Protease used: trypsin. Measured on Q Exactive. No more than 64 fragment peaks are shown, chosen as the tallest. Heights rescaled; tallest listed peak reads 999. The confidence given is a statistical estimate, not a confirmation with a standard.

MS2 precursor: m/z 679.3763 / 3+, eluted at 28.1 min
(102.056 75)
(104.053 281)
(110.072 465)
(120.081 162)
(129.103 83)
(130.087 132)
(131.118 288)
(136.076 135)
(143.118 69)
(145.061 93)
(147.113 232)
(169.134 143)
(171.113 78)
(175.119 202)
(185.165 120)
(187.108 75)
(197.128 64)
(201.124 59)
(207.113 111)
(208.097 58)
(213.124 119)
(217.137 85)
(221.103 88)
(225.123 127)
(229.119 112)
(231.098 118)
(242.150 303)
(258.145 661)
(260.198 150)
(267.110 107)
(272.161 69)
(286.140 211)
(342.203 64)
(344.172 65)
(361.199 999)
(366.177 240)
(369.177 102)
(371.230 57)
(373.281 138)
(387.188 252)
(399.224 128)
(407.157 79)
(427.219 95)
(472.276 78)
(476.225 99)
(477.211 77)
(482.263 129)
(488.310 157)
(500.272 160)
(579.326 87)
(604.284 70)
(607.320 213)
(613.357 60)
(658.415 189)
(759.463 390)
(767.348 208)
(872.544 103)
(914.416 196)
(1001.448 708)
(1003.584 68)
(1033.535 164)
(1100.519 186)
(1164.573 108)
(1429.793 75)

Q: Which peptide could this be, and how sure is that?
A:
1. IQVEHPVTEMITGIDLIK | firm, 99%

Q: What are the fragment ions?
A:
  102.056 imm E
  104.053 imm M
  110.072 imm H
  129.103 y1-H2O
  130.087 y1-NH3
  147.113 y1
  225.123 b2-NH3
  242.150 b2
  260.198 y2
  272.161 internal ITG
  286.140 internal GID
  342.203 internal IDL
  366.177 internal VEH
  371.230 y7-H2O^2
  373.281 y3
  387.188 internal TGID
  399.224 internal GIDL
  427.219 internal PVTE
  488.310 y4
  579.326 a5
  607.320 b5
  658.415 y6
  759.463 y7
  872.544 y8
  1003.584 y9
  1033.535 b9
  1164.573 b10
  1429.793 y13
Likely co-fragmented peptide: SGLVSFYQDWR [z=2] - b2 145.061, y1 175.119, b3 258.145, y2 361.199, y3 476.225, y4 604.284, y5 767.348, y6 914.416, y7 1001.448, y8 1100.519